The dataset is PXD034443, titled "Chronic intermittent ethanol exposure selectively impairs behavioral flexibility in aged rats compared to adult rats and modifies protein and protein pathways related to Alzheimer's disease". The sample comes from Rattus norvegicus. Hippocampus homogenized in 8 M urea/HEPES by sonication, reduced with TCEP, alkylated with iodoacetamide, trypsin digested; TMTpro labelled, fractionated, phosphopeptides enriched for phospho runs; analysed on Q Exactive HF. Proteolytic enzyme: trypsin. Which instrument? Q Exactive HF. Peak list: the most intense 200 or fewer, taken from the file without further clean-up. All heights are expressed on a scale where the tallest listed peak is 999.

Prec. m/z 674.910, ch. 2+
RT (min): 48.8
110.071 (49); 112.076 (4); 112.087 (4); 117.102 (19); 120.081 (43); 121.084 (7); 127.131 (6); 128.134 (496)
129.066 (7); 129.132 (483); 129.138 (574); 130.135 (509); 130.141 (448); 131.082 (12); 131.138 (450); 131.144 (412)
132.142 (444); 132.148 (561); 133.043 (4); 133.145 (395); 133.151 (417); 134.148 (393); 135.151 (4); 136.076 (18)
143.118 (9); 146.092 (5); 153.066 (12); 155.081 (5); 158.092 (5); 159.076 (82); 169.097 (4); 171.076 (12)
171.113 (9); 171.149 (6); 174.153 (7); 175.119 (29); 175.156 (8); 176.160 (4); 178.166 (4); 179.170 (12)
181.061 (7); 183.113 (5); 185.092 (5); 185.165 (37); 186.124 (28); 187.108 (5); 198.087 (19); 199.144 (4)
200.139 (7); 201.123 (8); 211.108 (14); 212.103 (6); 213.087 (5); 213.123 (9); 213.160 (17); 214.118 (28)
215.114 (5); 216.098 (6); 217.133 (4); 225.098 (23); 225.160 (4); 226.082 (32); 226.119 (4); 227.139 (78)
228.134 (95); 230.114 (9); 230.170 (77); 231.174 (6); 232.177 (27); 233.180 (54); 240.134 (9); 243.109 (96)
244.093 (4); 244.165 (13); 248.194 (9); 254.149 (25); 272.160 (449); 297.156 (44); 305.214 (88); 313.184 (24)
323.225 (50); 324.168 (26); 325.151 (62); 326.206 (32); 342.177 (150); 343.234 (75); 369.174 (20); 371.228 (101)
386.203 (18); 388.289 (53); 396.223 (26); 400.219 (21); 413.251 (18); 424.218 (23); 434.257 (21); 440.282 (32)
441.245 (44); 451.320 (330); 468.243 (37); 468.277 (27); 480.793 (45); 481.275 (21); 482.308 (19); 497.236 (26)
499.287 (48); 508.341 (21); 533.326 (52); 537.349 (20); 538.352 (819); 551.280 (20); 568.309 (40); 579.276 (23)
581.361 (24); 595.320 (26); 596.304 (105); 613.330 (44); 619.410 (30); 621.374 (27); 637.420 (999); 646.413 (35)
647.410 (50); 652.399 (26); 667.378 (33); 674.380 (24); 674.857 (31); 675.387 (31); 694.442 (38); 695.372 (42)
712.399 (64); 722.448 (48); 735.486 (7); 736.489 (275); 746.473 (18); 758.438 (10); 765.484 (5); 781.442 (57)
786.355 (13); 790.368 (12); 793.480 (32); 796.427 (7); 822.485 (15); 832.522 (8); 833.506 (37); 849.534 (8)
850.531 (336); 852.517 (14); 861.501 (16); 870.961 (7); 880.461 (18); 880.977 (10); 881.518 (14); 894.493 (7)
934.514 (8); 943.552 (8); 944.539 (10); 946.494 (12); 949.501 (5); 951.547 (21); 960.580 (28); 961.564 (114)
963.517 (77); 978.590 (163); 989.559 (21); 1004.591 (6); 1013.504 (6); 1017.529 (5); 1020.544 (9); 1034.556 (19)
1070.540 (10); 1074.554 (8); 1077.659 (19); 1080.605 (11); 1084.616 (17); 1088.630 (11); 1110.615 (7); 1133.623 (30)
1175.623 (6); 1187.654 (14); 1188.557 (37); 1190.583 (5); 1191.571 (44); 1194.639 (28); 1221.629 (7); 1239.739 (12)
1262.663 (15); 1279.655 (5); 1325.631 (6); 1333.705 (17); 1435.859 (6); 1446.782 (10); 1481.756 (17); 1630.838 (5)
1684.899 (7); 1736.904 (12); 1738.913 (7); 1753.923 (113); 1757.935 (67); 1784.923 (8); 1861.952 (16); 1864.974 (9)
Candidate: TGLVQNVVSK[TMTpro]
Confidence: very high
PTMs: a TMTpro tag on K10 | Bond coverage: 8 of 9 | Protein match: Solute carrier family 22 member 23 (Slc22a23, Q9QZG1) | Precursor neutral mass: 1347.805 Da | Stretches of unproven order: T1-G2
Peaks accounted for:
- 127.13: reporter ion
- 128.13: reporter ion
- 129.13: reporter ion
- 129.14: reporter ion
- 130.14: reporter ion
- 130.14: reporter ion
- 131.14: reporter ion
- 131.14: reporter ion
- 132.14: reporter ion
- 132.15: reporter ion
- 133.15: reporter ion
- 133.15: reporter ion
- 134.15: reporter ion
- 135.15: reporter ion
- 143.12: int. GL-28
- 159.08: b2
- 169.10: int. VS-18
- 171.11: int. GL
- 171.15: int. VV-28
- 185.17: int. LV-28
- 186.12: int. NV-28
- 187.11: int. VS
- 199.14: int. VV
- 200.14: int. VQ-28
- 213.16: int. LV
- 214.12: int. NV
- 215.11: int. QN-28
- 228.13: int. VQ
- 243.11: int. QN
- 244.17: a3
- 254.15: b3-18
- 272.16: b3
- 305.21: intact tag
- 342.18: int. VQN
- 343.23: a4
- 371.23: b4
- 400.22: int. NVVS
- 441.25: int. VQNV
- 451.32: y1
- 480.79: y6-18^2
- 481.28: b5-18
- 499.29: b5
- 538.35: y2
- 595.32: b6-18
- 596.30: b6-17
- 613.33: b6
- 619.41: y3-18
- 637.42: y3
- 695.37: b7-17
- 712.40: b7
- 736.49: y4
- 832.52: y5-18
- 833.51: y5-17
- 850.53: y5
- 960.58: y6-18
- 961.56: y6-17
- 978.59: y6
- 1077.66: y7